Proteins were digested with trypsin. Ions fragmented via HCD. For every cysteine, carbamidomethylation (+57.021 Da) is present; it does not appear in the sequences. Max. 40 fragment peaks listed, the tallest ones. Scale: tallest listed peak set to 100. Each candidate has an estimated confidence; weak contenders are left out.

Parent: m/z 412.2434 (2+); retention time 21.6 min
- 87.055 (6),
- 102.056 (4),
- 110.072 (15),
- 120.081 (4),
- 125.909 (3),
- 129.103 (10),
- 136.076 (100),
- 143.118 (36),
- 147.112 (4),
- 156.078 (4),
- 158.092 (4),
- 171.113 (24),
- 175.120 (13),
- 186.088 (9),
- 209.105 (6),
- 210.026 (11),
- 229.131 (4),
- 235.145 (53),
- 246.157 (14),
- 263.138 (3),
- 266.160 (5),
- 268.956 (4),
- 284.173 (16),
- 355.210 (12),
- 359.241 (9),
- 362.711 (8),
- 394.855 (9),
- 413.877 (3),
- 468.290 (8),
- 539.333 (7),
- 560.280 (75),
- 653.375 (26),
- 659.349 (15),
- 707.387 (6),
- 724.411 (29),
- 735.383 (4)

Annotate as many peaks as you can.
147.112 = y1 +K, 284.173 = y2 +H, 355.210 = y3 +A, 468.290 = y4 +L, 539.333 = y5 +A, 653.375 = y6 +N, 724.411 = y7 +A, 362.711 = y7^2+, 171.113 = b2 +VA, 129.103 = y1-H2O, 266.160 = y2-H2O, 707.387 = y7-NH3, 143.118 = a2, 87.055 = N immonium, 110.072 = H immonium

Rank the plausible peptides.
1) VANALAHK, near certain